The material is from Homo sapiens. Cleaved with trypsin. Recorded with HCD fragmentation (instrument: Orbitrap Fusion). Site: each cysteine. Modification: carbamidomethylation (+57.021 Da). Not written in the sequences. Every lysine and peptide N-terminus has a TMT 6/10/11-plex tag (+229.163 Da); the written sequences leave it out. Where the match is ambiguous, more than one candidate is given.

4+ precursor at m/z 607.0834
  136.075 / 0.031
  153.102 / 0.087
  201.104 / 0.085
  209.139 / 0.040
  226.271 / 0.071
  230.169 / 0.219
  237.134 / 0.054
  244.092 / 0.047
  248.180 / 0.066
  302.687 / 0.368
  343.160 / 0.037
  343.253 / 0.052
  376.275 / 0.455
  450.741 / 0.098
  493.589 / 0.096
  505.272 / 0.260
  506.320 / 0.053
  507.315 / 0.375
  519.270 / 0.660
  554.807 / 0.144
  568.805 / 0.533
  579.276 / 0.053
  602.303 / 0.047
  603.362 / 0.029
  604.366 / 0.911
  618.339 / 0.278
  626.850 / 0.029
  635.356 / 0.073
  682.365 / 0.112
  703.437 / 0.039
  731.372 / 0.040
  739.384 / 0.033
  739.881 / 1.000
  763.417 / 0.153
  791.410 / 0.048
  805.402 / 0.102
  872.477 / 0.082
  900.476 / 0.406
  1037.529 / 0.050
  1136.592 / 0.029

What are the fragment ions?
ion	m/z
immonium Y	136.075
internal HV-CO	209.139
cleaved tag	230.169
internal HV	237.134
internal QD	244.092
y3++	302.687
internal VQD	343.160
b1+	343.253
y1+	376.275
b5++	450.741
b10+++	493.589
b2+	506.320
y2+	507.315
b6++	519.270
b7++	568.805
y3+	604.366
b8++	618.339
b3+	635.356
b9++	682.365
y4+	703.437
b10-NH3++	731.372
b10++	739.881
b4+	763.417
b11++	805.402
a5+	872.477
b5+	900.476
b6+	1037.529
b7+	1136.592

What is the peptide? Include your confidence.
LYEQHHVVQDMLVPMK
Confidence: 99%